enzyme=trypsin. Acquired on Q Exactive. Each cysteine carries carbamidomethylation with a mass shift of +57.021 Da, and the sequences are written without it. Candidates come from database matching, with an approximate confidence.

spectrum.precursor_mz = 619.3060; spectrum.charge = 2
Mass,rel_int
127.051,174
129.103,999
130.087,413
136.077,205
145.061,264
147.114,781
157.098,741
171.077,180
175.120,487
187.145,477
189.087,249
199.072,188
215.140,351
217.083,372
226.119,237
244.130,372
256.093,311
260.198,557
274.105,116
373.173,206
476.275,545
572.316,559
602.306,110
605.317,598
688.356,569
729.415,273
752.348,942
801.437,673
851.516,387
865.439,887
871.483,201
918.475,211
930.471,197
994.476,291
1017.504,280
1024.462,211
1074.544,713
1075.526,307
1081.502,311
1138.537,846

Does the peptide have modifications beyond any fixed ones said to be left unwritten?
Yes, oxidation on M6.

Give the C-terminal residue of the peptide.
Lysine (K)

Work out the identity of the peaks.
147.114 y_1 +K | 260.198 y_2 +I | 476.275 y_4 +SE | 605.317 y_5 +E | 752.348 y_6 +M[+15.9949] | 865.439 y_7 +L | 994.476 y_8 +E | 1081.502 y_9 +S | 1138.537 y_10 +G | 157.098 b_2 +VG | 244.130 b_3 +S | 373.173 b_4 +E | 130.087 y_1-17 | 688.356 y_6-64 | 801.437 y_7-64 | 226.119 b_3-18 | 129.103 a_2 | 127.051 internal-GS-18 | 145.061 internal-GS | 189.087 internal-SE-28 | 199.072 internal-SE-18 | 217.083 internal-SE | 256.093 internal-GSE-18 | 274.105 internal-GSE

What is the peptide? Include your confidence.
#1 VGSELM[+15.9949]ESEIK	0.99

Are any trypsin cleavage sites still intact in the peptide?
Missed cleavages: none.

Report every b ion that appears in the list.
b2, b3 and b4.